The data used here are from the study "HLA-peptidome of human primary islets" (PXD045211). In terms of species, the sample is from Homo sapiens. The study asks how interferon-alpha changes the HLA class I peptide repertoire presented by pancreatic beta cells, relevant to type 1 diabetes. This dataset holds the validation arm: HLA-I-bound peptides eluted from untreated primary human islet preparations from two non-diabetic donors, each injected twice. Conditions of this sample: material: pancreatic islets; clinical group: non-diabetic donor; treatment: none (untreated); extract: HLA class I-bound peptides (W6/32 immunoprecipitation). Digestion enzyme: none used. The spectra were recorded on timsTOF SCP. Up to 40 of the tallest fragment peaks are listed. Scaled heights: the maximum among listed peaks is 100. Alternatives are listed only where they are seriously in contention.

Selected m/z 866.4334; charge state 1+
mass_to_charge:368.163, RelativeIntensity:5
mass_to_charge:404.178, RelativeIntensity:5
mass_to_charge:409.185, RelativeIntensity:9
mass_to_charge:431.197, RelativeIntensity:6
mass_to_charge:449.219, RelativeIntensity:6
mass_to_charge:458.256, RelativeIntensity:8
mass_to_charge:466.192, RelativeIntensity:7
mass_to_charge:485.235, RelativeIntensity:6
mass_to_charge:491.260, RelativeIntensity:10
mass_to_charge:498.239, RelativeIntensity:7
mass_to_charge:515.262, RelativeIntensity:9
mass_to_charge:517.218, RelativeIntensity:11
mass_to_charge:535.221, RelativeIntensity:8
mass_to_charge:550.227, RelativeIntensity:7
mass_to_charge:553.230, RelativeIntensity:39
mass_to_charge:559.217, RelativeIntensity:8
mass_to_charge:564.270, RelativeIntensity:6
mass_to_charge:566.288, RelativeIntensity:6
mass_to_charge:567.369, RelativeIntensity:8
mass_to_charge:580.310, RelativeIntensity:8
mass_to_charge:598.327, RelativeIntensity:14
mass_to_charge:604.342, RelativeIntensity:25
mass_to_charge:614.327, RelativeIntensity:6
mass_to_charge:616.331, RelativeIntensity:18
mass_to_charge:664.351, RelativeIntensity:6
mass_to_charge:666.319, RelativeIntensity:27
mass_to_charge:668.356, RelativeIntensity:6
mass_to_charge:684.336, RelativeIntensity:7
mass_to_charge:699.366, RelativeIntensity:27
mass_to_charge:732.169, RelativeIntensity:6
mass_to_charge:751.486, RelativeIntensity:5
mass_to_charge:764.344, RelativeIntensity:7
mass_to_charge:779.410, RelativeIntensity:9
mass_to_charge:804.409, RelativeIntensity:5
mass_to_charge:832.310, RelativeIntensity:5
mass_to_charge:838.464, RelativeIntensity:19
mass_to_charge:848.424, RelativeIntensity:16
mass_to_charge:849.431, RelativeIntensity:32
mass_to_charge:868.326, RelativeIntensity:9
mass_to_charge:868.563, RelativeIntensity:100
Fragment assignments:
553.230: y6
849.431: precursor-NH3
699.366: b8-H2O
666.319: y7
616.331: b7
848.424: precursor-H2O
598.327: b7-H2O
515.262: b6
409.185: y4
535.221: y6-H2O
458.256: b5
466.192: y5
Top candidate: TVLSGGTTM (99%)
Formula: C35H63N9O14S; Mass error: +5.3 ppm; Cleavages seen: 6 of 8; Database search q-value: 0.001; Neutral mass: 865.426 Da; Stretches of unproven order: T1-V2, T8-M9